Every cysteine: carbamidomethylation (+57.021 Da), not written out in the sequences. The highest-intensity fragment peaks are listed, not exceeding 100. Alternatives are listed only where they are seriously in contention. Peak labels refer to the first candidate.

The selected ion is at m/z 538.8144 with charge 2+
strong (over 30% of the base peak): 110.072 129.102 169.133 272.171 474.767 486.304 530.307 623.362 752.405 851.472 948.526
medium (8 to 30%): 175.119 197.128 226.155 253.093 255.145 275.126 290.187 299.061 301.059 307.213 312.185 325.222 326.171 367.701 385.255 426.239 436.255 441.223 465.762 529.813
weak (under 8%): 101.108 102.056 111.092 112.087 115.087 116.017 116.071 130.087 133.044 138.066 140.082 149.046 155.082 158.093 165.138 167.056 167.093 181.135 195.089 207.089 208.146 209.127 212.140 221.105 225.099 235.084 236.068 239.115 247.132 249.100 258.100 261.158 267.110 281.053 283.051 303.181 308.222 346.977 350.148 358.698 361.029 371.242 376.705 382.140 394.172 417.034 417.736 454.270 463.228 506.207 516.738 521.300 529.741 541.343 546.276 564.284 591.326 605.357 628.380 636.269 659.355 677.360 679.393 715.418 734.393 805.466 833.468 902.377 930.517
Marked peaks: none made
Peptide: unknown

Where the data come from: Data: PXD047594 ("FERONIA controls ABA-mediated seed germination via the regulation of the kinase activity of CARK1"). Species: Arabidopsis thaliana. The sample: material: immunoprecipitated protein; extract: immunoprecipitation, tryptic digest. Cleavage enzyme: trypsin. MS2 spectra: HCD, acquired on Q Exactive HF.